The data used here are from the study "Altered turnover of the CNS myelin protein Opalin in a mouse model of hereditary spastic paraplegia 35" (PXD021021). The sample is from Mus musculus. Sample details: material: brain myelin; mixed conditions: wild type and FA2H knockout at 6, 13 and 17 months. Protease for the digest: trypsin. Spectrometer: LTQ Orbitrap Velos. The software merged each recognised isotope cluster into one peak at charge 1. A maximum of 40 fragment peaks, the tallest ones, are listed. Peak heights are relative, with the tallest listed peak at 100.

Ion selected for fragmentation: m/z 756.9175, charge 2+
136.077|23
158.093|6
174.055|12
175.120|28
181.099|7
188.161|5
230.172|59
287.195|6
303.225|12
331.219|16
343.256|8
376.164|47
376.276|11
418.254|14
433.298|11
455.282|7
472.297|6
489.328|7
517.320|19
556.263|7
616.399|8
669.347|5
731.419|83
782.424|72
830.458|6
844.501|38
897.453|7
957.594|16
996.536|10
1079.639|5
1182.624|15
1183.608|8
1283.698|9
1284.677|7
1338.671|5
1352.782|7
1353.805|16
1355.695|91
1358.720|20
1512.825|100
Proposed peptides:
  [TMT6plex]-TSVVDLLYW[Dioxidation]R (prob. 0.90)
Modifications: a TMT 6/10/11-plex tag on the N-terminus and dioxidation on W9; Theoretical neutral mass: 1511.8187 Da; Error: +1.2 ppm; Intensity explained: 59%; Bonds covered: 8 of 9; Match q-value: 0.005; From protein: Reticulon-4 (Rtn4, Q99P72); Measured neutral mass: 1511.820 Da; Order taken from the database: Y8-W9
Fragment ions: 136.08 [imm(Y)] | 158.09 [y1-NH3] | 175.12 [y1] | 230.17 [intact tag] | 303.23 [a1] | 331.22 [b1] | 376.16 [y2-NH3] | 418.25 [b2] | 489.33 [a3] | 517.32 [b3] | 556.26 [y3] | 616.40 [b4] | 669.35 [y4] | 731.42 [b5] | 782.42 [y5] | 844.50 [b6] | 897.45 [y6] | 957.59 [b7] | 996.54 [y7] | 1182.62 [y9]